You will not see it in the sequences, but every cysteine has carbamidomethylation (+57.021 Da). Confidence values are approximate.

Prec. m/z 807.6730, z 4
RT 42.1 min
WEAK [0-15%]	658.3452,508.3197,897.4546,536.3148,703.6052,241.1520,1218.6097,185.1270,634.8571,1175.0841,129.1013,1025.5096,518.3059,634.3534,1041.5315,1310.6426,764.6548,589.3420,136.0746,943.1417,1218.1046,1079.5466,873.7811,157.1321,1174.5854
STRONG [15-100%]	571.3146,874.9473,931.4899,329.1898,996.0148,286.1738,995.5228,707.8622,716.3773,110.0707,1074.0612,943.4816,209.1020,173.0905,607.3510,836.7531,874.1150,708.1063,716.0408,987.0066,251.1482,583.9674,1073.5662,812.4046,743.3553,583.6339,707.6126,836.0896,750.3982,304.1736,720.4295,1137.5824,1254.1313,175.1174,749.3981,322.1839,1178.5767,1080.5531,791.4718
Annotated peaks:
- 750.3982: y14++
- 836.7531: y24+++
- 764.6548: y29++++
- 173.0905: b2
- 286.1738: b3
- 536.3148: b5
- 607.3510: b6
- 720.4295: b7
- 791.4718: b8
- 1080.5531: b11
- 1137.5824: b12
- 518.3059: b5-H2O
- 589.3420: b6-H2O
- 508.3197: a5
- 110.0707: imm. H
Candidates, best first:
  TALLHALASSDGVQIHNTENIRLLLEGGADV - probable, 90%
Mods: none; Matched intensity: 21%; Backbone bonds with an ion: 9 of 30; Protein match: Ankyrin repeat and SOCS box protein 6 (ASB6, Q9NWX5); Protein positions: 173-203; Taxon: Homo sapiens; Residues the ladder does not order: T1-A2, L4-H5, S9-D11, V13-N17, T18-V31

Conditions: Taxon: Homo sapiens. MS/MS fragmentation: HCD.